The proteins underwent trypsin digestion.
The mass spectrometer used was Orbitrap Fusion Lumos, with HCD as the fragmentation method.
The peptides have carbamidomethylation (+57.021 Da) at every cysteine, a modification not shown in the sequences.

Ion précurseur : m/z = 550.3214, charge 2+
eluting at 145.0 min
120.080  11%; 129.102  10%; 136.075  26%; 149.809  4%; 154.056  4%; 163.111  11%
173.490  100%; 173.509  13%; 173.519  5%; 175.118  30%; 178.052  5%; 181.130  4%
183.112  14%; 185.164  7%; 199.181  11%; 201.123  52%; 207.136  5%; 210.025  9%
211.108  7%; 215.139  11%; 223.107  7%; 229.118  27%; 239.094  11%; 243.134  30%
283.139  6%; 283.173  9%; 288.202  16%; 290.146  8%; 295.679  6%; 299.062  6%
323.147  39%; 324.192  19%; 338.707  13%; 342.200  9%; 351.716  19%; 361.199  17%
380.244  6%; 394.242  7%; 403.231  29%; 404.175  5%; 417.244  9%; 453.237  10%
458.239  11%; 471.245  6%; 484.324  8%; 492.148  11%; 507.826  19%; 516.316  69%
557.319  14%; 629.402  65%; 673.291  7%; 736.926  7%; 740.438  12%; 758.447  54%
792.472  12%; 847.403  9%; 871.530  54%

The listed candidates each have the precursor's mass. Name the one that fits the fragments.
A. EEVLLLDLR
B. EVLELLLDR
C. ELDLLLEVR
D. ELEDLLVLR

Option B, EVLELLLDR. Matches among the b and y ions: 6 for A, 10 for B, 6 for C and 3 for D.

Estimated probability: 99%
Assigned peaks: 175.118 [y1]; 290.146 [y2]; 403.231 [y3]; 516.316 [y4]; 629.402 [y5]; 758.447 [y6]; 871.530 [y7]; 229.118 [b2]; 342.200 [b3]; 471.245 [b4]; 740.438 [y6-H2O]; 211.108 [b2-H2O]; 324.192 [b3-H2O]; 453.237 [b4-H2O]; 792.472 [b7-H2O]; 201.123 [a2]; 215.139 [int LE-CO]; 243.134 [int LE]